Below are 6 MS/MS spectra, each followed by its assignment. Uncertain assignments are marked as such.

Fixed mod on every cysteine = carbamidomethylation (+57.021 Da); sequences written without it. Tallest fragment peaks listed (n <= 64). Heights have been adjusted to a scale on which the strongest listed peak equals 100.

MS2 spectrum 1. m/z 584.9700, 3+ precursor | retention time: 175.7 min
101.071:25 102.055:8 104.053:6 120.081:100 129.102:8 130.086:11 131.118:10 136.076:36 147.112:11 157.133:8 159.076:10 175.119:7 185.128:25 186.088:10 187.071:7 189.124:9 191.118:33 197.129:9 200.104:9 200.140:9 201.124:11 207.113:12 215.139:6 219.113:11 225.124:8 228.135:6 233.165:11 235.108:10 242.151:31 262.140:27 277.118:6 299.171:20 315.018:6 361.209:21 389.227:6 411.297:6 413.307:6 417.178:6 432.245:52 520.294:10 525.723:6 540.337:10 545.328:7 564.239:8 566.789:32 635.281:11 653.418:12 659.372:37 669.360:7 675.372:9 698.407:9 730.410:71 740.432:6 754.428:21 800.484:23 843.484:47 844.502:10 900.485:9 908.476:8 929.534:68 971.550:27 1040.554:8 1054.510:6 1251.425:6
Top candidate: FASFEAQGALANIAVDK picked at isotope +1 (confidence 90%)
Calculated mass: 1750.8890 Da; Cleavages seen: 10 of 16; Protein: HLA class II histocompatibility antigen, DR alpha chain (HLA-DRA, P01903); Precursor neutral mass: 1751.888 Da (M+1 peak)
Peak annotations: y1 (147.112) | y2 (262.140) | y3 (361.209) | y4 (432.245) | y5 (545.328) | y6 (659.372) | y7 (730.410) | y8 (843.484) | y10 (971.550) | b2 (219.113) | y1-H2O (129.102) | y1-NH3 (130.086) | b5-H2O (564.239) | b6-H2O (635.281) | a2 (191.118) | internal AL-CO (157.133) | internal AS (159.076) | internal AL (185.128) | internal QG (186.088) | internal AQ (200.104) | internal NI-CO (200.140) | internal SF-CO (207.113) | internal NI (228.135) | internal SF (235.108) | internal GAL (242.151) | internal FE (277.118) | internal LAN (299.171) | Q immonium (101.071) | E immonium (102.055) | F immonium (120.081)

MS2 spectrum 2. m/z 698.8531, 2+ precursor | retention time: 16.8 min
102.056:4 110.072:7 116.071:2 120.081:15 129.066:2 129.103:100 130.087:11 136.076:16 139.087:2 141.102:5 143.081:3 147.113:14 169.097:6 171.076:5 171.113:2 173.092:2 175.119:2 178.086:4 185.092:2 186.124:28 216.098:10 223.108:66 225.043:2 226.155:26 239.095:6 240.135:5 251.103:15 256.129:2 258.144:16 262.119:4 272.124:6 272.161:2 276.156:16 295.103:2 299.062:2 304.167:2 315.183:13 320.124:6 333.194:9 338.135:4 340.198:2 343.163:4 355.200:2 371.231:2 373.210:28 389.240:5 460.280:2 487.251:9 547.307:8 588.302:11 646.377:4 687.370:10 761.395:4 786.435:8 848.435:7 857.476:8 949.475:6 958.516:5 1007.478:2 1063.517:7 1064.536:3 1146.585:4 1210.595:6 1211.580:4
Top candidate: GKFNTSDVSAIEK picked at isotope +1 (confidence 55%); else GKFN(deam)TSDVSAIEK (confidence 35%)
Protein: Hexokinase-1 (HK1, P19367); Precursor neutral mass: 1395.692 Da (M+1 peak)
Peak annotations under the best match: y1 (147.113) | y2 (276.156) | y3 (389.240) | y4 (460.280) | y5 (547.307) | y6 (646.377) | y7 (761.395) | y8 (848.435) | y9 (949.475) | y10 (1063.517) | y11 (1210.595) | b2 (186.124) | b3 (333.194) | b10 (1007.478) | y1-H2O (129.103) | y1-NH3 (130.087) | y2-H2O (258.144) | y3-H2O (371.231) | b2-NH3 (169.097) | b3-H2O (315.183) | internal SAI (272.161) | E immonium (102.056) | F immonium (120.081)

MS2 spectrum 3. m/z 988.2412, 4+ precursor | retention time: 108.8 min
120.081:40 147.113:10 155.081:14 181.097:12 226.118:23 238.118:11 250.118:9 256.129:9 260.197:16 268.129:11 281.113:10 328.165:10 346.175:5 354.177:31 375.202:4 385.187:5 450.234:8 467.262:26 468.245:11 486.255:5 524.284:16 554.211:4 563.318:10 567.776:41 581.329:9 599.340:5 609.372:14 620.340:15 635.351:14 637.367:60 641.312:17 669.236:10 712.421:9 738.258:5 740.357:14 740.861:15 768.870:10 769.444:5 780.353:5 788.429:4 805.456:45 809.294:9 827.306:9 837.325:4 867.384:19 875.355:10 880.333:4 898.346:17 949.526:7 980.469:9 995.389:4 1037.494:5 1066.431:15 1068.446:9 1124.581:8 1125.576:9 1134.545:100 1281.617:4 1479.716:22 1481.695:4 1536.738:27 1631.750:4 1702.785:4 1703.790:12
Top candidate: GLPQQLPAPPDEDDSAAPSTLSLLGPTFPGLSSCSADLK (confidence 90%)
Calculated mass: 3948.9303 Da; Cleavages seen: 15 of 38; Protein: Androgen receptor (AR, P10275); Precursor neutral mass: 3948.936 Da
Peak annotations: y1 (147.113) | y2 (260.197) | y7 (780.353) | y8 (867.384) | y9 (980.469) | y10 (1037.494) | y11 (1134.545) | y11²⁺ (567.776) | y12 (1281.617) | y12²⁺ (641.312) | y14 (1479.716) | y14²⁺ (740.357) | y15 (1536.738) | y15²⁺ (768.870) | y22²⁺ (1124.581) | b5 (524.284) | b6 (637.367) | b8 (805.456) | b16 (1631.750) | b17 (1702.785) | b6-NH3 (620.340) | b8-NH3 (788.429) | a6 (609.372) | internal GP (155.081) | internal PQ (226.118) | internal APS-H2O (238.118) | internal APS (256.129) | internal PTF-H2O (328.165) | internal PTF (346.175) | internal PQQ (354.177) | internal LPQQ (467.262) | internal PSTLS (486.255) | internal PPDED (554.211) | internal PSTLSL (599.340) | internal PQQLPA (635.351) | internal PPDEDD (669.236) | F immonium (120.081) | y14²⁺+i (740.861)

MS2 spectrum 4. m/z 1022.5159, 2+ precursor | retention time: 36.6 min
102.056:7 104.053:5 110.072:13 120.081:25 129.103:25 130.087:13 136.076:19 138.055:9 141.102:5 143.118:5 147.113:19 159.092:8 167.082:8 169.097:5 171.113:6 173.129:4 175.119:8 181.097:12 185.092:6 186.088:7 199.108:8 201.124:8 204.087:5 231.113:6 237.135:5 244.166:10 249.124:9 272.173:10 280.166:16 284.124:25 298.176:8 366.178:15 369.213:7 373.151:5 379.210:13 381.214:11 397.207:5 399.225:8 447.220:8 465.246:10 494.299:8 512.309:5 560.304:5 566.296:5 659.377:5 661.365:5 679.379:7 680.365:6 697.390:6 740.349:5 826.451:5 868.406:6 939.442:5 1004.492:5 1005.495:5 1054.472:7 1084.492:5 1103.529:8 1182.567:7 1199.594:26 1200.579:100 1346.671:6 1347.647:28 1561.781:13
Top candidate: ANPTVTLFPPSSEELQAN(deam)K (confidence 70%); else ANPTVTLFPPSSEELQ(deam)ANK (confidence 20%)
Precursor neutral mass: 2043.017 Da
Peak annotations under the best match: y1 (147.113) | y10 (1103.529) | y11 (1200.579) | y12 (1347.647) | y14 (1561.781) | b2 (186.088) | b7 (697.390) | y1-H2O (129.103) | y1-NH3 (130.087) | y11-H2O (1182.567) | b4-H2O (366.178) | b5-H2O (465.246) | b6-H2O (566.296) | b7-H2O (679.379) | b7-NH3 (680.365) | b8-H2O (826.451) | internal PTV-H2O (280.166) | internal PTV (298.176) | internal PTVT (399.225) | internal PTVTL (512.309) | internal PTVTLF (659.377) | E immonium (102.056) | F immonium (120.081)

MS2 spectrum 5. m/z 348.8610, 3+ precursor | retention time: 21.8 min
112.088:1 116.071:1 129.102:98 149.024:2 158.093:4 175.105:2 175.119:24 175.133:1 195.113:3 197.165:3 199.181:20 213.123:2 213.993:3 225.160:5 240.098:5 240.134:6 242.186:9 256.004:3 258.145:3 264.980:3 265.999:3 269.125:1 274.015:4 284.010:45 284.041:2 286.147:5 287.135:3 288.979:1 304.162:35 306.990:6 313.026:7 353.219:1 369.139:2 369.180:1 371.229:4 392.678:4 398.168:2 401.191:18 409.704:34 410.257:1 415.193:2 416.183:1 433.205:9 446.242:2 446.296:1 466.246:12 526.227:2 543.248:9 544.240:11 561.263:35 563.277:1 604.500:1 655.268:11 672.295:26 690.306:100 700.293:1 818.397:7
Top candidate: LLKEQEER (confidence 99%)
Calculated mass: 1043.5611 Da; Cleavages seen: 7 of 7; Protein: E3 ubiquitin-protein ligase RNF26 (RNF26, Q9BY78); Precursor neutral mass: 1043.561 Da
Peak annotations: y1 (175.119) | y2 (304.162) | y3 (433.205) | y4 (561.263) | y5 (690.306) | y6 (818.397) | y6²⁺ (409.704) | y7²⁺ (466.246) | y1-NH3 (158.093) | y2-NH3 (287.135) | y3-H2O (415.193) | y4-H2O (543.248) | y4-NH3 (544.240) | y5-H2O (672.295) | y6-NH3²⁺ (401.191) | a2 (199.181) | internal KE-H2O (240.134) | internal LK (242.186) | internal KE (258.145) | internal LKE-H2O (353.219) | internal LKE (371.229) | R-NH3 immonium (112.088)

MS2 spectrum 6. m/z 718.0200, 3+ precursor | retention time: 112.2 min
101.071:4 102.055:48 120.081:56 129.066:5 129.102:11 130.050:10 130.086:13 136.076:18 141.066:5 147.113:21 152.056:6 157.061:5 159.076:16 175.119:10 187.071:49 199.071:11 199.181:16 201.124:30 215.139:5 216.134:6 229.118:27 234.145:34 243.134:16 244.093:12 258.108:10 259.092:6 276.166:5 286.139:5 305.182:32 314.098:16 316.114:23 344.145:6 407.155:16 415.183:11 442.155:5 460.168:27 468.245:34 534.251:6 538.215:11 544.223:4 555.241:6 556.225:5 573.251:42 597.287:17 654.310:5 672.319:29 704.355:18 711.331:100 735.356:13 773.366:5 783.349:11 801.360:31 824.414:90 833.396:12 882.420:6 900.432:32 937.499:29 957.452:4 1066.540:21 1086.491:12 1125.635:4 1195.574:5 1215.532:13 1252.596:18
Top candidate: N(deam)SEQIVEVGEELINEYASK (confidence 90%)
Calculated mass: 2151.0219 Da; Cleavages seen: 15 of 18; Protein: ER membrane protein complex subunit 2 (EMC2, Q15006); Precursor neutral mass: 2151.038 Da
Peak annotations: y1 (147.113) | y2 (234.145) | y3 (305.182) | y4 (468.245) | y5 (597.287) | y6 (711.331) | y7 (824.414) | y8 (937.499) | y9 (1066.540) | y10 (1195.574) | y11 (1252.596) | b4 (460.168) | b5 (573.251) | b6 (672.319) | b7 (801.360) | b8 (900.432) | b9 (957.452) | b10 (1086.491) | b11 (1215.532) | y1-H2O (129.102) | y1-NH3 (130.086) | y2-H2O (216.134) | b3-H2O (314.098) | b4-H2O (442.155) | b5-H2O (555.241) | b5-NH3 (556.225) | b6-H2O (654.310) | b7-H2O (783.349) | b8-H2O (882.420) | a7 (773.366) | internal AS-H2O (141.066) | internal AS (159.076) | internal GE (187.071) | internal VE-CO (201.124) | internal EL-CO (215.139) | internal VE (229.118) | internal EL (243.134) | internal NE (244.093) | internal EQ (258.108) | internal EE (259.092) | internal EVG (286.139) | internal GEE (316.114) | internal NEY (407.155) | internal EVGE (415.183) | Q immonium (101.071) | E immonium (102.055) | Y immonium (136.076)

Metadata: Species of origin: Homo sapiens. The enzyme used for digestion was trypsin. Which fragmentation method? HCD.